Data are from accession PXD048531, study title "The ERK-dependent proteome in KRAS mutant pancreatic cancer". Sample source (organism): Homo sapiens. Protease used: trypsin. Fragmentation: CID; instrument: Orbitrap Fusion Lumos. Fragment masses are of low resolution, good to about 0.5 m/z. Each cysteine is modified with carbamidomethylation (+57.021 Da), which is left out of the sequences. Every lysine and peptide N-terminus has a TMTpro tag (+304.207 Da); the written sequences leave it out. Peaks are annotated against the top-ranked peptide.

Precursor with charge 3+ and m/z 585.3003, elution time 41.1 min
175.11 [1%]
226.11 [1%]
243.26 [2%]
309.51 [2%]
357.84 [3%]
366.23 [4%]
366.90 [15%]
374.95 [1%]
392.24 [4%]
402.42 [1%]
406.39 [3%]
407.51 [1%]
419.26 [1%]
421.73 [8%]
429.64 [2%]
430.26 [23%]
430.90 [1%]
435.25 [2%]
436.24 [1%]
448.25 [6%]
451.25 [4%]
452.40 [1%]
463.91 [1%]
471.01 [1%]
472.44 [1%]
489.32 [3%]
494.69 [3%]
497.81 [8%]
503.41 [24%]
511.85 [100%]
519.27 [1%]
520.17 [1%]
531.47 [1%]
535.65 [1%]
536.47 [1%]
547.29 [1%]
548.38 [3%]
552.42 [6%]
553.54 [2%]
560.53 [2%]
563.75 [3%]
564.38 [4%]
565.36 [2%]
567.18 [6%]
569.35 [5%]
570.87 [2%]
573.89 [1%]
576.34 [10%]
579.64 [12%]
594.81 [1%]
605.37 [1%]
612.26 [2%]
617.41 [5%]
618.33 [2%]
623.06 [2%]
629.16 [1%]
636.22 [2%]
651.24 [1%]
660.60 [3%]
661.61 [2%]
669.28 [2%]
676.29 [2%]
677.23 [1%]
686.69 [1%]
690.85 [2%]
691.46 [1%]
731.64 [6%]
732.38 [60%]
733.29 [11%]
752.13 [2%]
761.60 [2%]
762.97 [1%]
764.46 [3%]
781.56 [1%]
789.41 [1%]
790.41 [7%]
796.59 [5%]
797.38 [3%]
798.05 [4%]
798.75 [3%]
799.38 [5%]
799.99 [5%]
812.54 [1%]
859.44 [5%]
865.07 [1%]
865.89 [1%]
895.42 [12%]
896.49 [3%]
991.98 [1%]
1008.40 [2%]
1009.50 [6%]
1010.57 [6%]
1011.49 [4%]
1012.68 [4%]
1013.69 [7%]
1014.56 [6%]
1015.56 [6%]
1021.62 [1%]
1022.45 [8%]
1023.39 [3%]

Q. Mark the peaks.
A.
  564.38 y4
  732.38 y6
  366.90 y6^2
  895.42 y7
  448.25 y7^2
  569.35 y9^2
  392.24 b1
  489.32 b2
  617.41 b3
  859.44 b5
  430.26 b5^2
  1022.45 b6
  511.85 b6^2
  790.41 b11^2
  579.64 precursor-18^3
  733.29 y6 13C
  896.49 y7 13C

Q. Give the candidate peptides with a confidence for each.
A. SPQNQYPAELM[Oxidation]R
Chance of being right: 99%

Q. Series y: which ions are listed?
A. y4, y6, y7 and y9.